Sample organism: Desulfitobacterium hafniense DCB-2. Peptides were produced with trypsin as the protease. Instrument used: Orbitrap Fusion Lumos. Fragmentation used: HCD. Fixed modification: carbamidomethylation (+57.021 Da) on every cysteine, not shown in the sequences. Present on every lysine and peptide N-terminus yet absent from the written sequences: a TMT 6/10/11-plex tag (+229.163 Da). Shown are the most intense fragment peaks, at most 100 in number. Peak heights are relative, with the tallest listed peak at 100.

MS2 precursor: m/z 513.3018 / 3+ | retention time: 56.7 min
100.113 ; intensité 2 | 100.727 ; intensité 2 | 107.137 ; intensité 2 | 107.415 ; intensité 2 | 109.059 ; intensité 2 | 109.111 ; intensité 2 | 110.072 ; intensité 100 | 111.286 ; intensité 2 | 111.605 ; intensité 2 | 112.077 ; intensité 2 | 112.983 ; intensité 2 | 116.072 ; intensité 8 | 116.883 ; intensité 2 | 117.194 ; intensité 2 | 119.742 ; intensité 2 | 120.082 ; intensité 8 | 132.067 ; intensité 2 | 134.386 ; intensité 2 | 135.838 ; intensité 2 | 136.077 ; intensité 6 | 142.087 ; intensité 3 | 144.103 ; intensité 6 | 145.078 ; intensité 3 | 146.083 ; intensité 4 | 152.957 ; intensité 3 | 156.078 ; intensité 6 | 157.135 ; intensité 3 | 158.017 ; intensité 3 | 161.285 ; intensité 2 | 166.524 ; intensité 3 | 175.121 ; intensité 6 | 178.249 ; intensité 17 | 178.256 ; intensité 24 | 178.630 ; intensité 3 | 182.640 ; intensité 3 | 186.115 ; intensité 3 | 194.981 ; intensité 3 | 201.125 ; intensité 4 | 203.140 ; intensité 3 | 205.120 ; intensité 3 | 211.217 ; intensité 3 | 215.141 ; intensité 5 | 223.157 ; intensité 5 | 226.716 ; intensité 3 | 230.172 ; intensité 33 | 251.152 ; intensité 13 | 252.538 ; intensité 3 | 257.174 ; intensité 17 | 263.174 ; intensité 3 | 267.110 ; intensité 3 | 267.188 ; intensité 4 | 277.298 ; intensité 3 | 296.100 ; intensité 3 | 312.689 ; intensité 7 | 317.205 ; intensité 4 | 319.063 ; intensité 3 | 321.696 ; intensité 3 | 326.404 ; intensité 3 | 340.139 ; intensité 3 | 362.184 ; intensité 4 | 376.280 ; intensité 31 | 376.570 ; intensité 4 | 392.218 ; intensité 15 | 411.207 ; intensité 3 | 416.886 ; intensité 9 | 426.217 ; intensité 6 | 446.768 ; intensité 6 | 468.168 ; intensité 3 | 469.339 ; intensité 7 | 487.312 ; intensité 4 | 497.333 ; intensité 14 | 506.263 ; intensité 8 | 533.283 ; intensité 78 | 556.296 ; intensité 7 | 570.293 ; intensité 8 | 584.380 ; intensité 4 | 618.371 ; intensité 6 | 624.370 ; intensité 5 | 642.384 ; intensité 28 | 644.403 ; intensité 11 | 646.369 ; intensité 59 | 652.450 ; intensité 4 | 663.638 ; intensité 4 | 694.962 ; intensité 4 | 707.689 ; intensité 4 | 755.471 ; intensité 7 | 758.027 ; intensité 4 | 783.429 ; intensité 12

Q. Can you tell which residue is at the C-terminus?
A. Lysine, written K.

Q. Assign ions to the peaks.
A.
y1 +K 376.280
y2(2+) +H 257.174
y3 +E 642.384
y3(2+) 321.696
y4 +I 755.471
y5(2+) +H 446.768
b3 +TSD 533.283
b4 +I 646.369
b5 +H 783.429
b5(2+) 392.218
y3-18 624.370
y3-18(2+) 312.689
a4 618.371
int(IH-28) 223.157
int(IH) 251.152
int(EH) 267.110
immonium H 110.072
intact tag 230.172

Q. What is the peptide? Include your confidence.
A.
1. TSDIHIEHK (98%)

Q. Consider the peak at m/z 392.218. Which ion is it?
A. At m/z 392.218: b5(2+), corresponding to the first 5 residues (TSDIH), charge 2+.

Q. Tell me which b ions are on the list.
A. b3, b4 and b5.

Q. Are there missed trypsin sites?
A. No site was missed.

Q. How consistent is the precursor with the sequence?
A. Since the calculated m/z is 513.2961, the error works out to +11.0 ppm.